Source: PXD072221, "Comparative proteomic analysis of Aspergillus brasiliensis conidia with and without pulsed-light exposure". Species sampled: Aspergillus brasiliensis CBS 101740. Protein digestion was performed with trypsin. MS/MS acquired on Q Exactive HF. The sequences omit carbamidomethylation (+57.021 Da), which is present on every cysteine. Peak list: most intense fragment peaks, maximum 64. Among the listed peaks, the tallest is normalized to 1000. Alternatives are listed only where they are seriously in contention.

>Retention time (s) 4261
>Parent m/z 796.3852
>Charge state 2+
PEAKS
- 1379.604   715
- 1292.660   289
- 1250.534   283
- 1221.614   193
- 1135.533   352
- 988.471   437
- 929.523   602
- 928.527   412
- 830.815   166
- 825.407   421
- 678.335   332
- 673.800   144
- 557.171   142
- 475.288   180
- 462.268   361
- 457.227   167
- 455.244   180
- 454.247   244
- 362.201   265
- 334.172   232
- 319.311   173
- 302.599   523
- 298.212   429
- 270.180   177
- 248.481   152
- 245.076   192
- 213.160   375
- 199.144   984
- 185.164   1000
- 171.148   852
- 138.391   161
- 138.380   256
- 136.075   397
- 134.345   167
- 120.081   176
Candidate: VIEDFYFTDSISR
Certainty: 0.99
Could also be: none
Modified residues: none | Monoisotopic mass: 1590.7566 Da | Precursor mass error: -0.5 ppm | Share of listed intensity explained: 39% | Bonds covered: 6 of 12 | Source protein: NADH-ubiquinone oxidoreductase 78 kDa subunit, mitochondrial (ASPBRDRAFT_131030, A0A1L9UC52) | Position in protein: 691-703 | Neutral mass: 1590.756 Da | Stretches of unproven order: V1-I2, E3-D4, T8-D9, S10-R13
Explained peaks:
185.164 a2
1379.604 y11
988.471 y8
825.407 y7
136.075 imm(Y)
213.160 b2
462.268 y4
1135.533 y9
678.335 y6
120.081 imm(F)
457.227 b4
Probable co-eluting peptide: VVVAYEPVWAIGTGK, 2+, precursor 794.94. Ions: b2 199.144, b3 298.212, y4 362.201, y5 475.288, y9 928.527